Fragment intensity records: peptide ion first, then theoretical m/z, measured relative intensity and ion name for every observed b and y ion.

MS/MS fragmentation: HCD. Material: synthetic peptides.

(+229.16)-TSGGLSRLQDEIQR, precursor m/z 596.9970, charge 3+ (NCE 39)
  175.119;95% "y(1)"
  303.178;13% "y(2)"
  331.218;13% "b(1)"
  394.698;1% "y(6)++"
  416.262;30% "y(3)"
  418.250;6% "b(2)"
  444.759;22% "b(7)++"
  475.271;8% "b(3)"
  501.301;4% "b(8)++"
  529.291;3% "y(8)++"
  532.293;45% "b(4)"
  545.304;67% "y(4)"
  565.330;12% "b(9)++"
  572.807;2% "y(9)++"
  622.843;100% "b(10)++"
  629.349;2% "y(10)++"
  645.377;27% "b(5)"
  657.860;2% "y(11)++"
  660.331;21% "y(5)"
  686.371;5% "y(12)++"
  687.365;73% "b(11)++"
  729.887;19% "y(13)++"
  732.409;8% "b(6)"
  743.907;17% "b(12)++"
  788.390;16% "y(6)"
  807.936;18% "b(13)++"
  901.474;15% "y(7)"

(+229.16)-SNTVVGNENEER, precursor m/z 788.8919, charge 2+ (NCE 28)
  175.119;86% "y(1)"
  304.162;100% "y(2)"
  317.202;32% "b(1)"
  431.245;21% "b(2)"
  433.204;4% "y(3)"
  532.293;32% "b(3)"
  547.247;45% "y(4)"
  631.361;62% "b(4)"
  676.290;4% "y(5)"
  730.430;62% "b(5)"
  847.354;35% "y(7)"
  946.422;25% "y(8)"
  1030.537;18% "b(8)"
  1045.491;10% "y(9)"
  1146.539;7% "y(10)"
  1260.582;10% "y(11)"
  1273.622;25% "b(10)"
  1402.665;14% "b(11)"

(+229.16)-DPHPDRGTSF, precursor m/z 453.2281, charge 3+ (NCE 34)
  166.086;5% "y(1)"
  253.118;2% "y(2)"
  290.158;2% "b(3)++"
  345.197;100% "b(1)"
  390.188;6% "y(7)++"
  442.250;10% "b(2)"
  458.717;10% "y(8)++"
  507.244;5% "y(9)++"
  567.289;4% "y(5)"
  579.309;5% "b(3)"
  682.315;3% "y(6)"
  779.368;59% "y(7)"
  916.427;1% "y(8)"

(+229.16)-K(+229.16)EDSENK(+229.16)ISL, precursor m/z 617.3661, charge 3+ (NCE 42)
  132.102;2% "y(1)"
  219.134;8% "y(2)"
  294.218;8% "b(1)++"
  345.242;3% "y(4)++"
  358.739;12% "b(2)++"
  416.252;100% "b(3)++"
  459.768;7% "b(4)++"
  510.300;14% "y(7)++"
  524.290;17% "b(5)++"
  567.814;4% "y(8)++"
  581.311;21% "b(6)++"
  587.428;6% "b(1)"
  689.476;6% "y(4)"
  759.940;4% "b(7)++"
  803.519;9% "y(5)"
  831.498;13% "b(3)"
  918.530;2% "b(4)"
  932.561;2% "y(6)"
  1019.593;15% "y(7)"
  1047.572;4% "b(5)"
  1134.620;4% "y(8)"
  1161.615;7% "b(6)"
  1263.663;2% "y(9)"

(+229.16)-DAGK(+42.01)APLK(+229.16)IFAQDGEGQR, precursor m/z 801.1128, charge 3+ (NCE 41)
  175.119;40% "y(1)"
  303.178;4% "y(2)"
  322.184;5% "b(4)++"
  345.197;58% "b(1)"
  357.703;2% "b(5)++"
  360.199;46% "y(3)"
  416.234;17% "b(2)"
  473.256;17% "b(3)"
  489.242;2% "y(4)"
  546.263;100% "y(5)"
  641.400;27% "b(8)++"
  643.361;54% "b(4)"
  661.290;7% "y(6)"
  697.942;8% "b(9)++"
  714.398;40% "b(5)"
  739.402;2% "y(11)++"
  771.476;6% "b(10)++"
  789.349;4% "y(7)"
  795.944;1% "y(12)++"
  806.995;2% "b(11)++"
  811.451;3% "b(6)"
  844.470;8% "y(13)++"
  860.386;9% "y(8)"
  871.024;1% "b(12)++"
  879.989;2% "y(14)++"
  924.535;5% "b(7)"
  928.538;3% "b(13)++"
  1007.454;14% "y(9)"
  1029.071;2% "y(17)++"
  1120.538;9% "y(10)"
  1477.796;2% "y(11)"

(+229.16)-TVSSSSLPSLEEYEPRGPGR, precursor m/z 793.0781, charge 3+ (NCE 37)
  175.119;16% "y(1)"
  320.188;100% "y(6)++"
  329.193;7% "y(3)"
  331.218;26% "b(1)"
  384.709;2% "y(7)++"
  386.215;24% "y(4)"
  430.286;16% "b(2)"
  466.241;25% "y(8)++"
  517.318;11% "b(3)"
  530.762;19% "y(9)++"
  595.283;4% "y(10)++"
  604.350;9% "b(4)"
  639.369;24% "y(6)"
  651.826;5% "y(11)++"
  691.382;16% "b(5)"
  695.341;1% "y(12)++"
  743.868;26% "y(13)++"
  768.411;2% "y(7)"
  778.414;59% "b(6)"
  800.410;5% "y(14)++"
  843.926;5% "y(15)++"
  887.442;5% "y(16)++"
  891.498;38% "b(7)"
  930.958;6% "y(17)++"
  931.474;9% "y(8)"
  974.474;12% "y(18)++"
  996.510;3% "b(16)++"
  1024.008;10% "y(19)++"
  1025.021;3% "b(17)++"
  1060.517;2% "y(9)"
  1075.583;6% "b(9)"
  1102.058;7% "b(19)++"
  1188.667;1% "b(10)"
  1189.560;3% "y(10)"
  1317.710;3% "b(11)"
  1389.676;1% "y(12)"
  1446.753;2% "b(12)"
  1486.729;3% "y(13)"
  1738.858;2% "b(14)"

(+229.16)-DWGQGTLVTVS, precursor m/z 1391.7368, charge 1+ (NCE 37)
  345.197;81% "b(1)"
  531.276;32% "b(2)"
  588.298;40% "b(3)"
  716.357;51% "b(4)"
  773.378;57% "b(5)"
  874.426;100% "b(6)"
  987.510;68% "b(7)"
  1086.578;33% "b(8)"
  1187.626;8% "b(9)"

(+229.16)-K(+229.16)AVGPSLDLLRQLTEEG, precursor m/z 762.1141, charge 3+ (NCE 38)
  294.218;17% "b(1)++"
  329.736;49% "b(2)++"
  379.270;50% "b(3)++"
  407.781;34% "b(4)++"
  456.308;5% "b(5)++"
  499.824;24% "b(6)++"
  556.366;12% "b(7)++"
  587.428;13% "b(1)"
  613.879;100% "b(8)++"
  658.465;11% "b(2)"
  670.421;49% "b(9)++"
  726.963;19% "b(10)++"
  757.534;12% "b(3)"
  805.014;13% "b(11)++"
  814.555;9% "b(4)"
  832.416;9% "y(7)"
  869.043;6% "b(12)++"
  911.608;8% "b(5)"
  925.585;8% "b(13)++"
  945.500;7% "y(8)"
  976.109;7% "b(14)++"
  1040.630;12% "b(15)++"
  1058.584;35% "y(9)"
  1173.611;17% "y(10)"
  1286.695;6% "y(11)"
  1373.727;5% "y(12)"
  1470.780;6% "y(13)"
  1527.801;15% "y(14)"

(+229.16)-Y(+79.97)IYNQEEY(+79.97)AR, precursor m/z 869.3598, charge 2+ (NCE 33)
  175.119;100% "y(1)"
  246.156;27% "y(2)"
  473.200;100% "b(1)"
  489.186;63% "y(3)"
  586.284;73% "b(2)"
  618.228;39% "y(4)"
  747.271;16% "y(5)"
  749.347;59% "b(3)"
  863.390;59% "b(4)"
  989.372;30% "y(7)"
  991.449;41% "b(5)"
  1120.491;43% "b(6)"
  1152.436;53% "y(8)"
  1249.534;27% "b(7)"
  1265.520;38% "y(9)"
  1492.564;13% "b(8)"
  1563.601;31% "b(9)"

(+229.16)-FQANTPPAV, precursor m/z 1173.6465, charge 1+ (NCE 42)
  118.086;1% "y(1)"
  189.123;5% "y(2)"
  286.176;38% "y(3)"
  377.239;90% "b(1)"
  383.229;32% "y(4)"
  505.297;100% "b(2)"
  576.334;42% "b(3)"
  690.377;50% "b(4)"
  791.425;4% "b(5)"

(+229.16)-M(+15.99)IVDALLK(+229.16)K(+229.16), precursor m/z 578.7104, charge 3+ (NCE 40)
  367.270;9% "y(2)++"
  376.276;41% "y(1)"
  377.206;13% "b(1)"
  423.812;14% "y(3)++"
  480.355;11% "y(4)++"
  490.290;4% "b(2)"
  515.873;100% "y(5)++"
  573.387;18% "y(6)++"
  589.358;2% "b(3)"
  622.921;23% "y(7)++"
  679.463;25% "y(8)++"
  704.385;6% "b(4)"
  733.534;15% "y(2)"
  775.422;3% "b(5)"
  846.618;11% "y(3)"
  888.506;1% "b(6)"
  959.702;5% "y(4)"
  1030.739;5% "y(5)"
  1145.766;8% "y(6)"
  1244.834;4% "y(7)"

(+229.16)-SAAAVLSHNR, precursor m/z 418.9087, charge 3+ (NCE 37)
  175.119;22% "y(1)"
  213.614;7% "y(3)++"
  257.130;6% "y(4)++"
  289.162;8% "y(2)"
  313.672;2% "y(5)++"
  317.202;5% "b(1)"
  388.239;21% "b(2)"
  426.221;11% "y(3)"
  459.276;67% "b(3)"
  513.253;44% "y(4)"
  530.314;100% "b(4)"
  626.337;35% "y(5)"
  629.382;23% "b(5)"
  725.405;6% "y(6)"
  742.466;2% "b(6)"
  796.442;1% "y(7)"

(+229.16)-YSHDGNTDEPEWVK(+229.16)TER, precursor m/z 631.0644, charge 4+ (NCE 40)
  175.119;54% "y(1)"
  304.162;6% "y(2)"
  309.166;23% "b(3)++"
  366.679;32% "b(4)++"
  381.737;7% "y(4)++"
  393.234;45% "b(1)"
  395.190;12% "b(5)++"
  405.209;9% "y(3)"
  425.242;2% "y(8)+++"
  431.271;7% "y(5)++"
  452.212;15% "b(6)++"
  480.266;100% "b(2)"
  502.735;2% "b(7)++"
  524.311;29% "y(6)++"
  560.249;13% "b(8)++"
  588.832;10% "y(7)++"
  617.324;27% "b(3)"
  624.770;3% "b(9)++"
  637.359;71% "y(8)++"
  701.880;18% "y(9)++"
  732.351;9% "b(4)"
  759.393;12% "y(10)++"
  762.467;9% "y(4)"
  809.917;5% "y(11)++"
  861.536;7% "y(5)"
  895.450;6% "y(13)++"
  1047.615;4% "y(6)"
  1176.657;3% "y(7)"
  1273.710;7% "y(8)"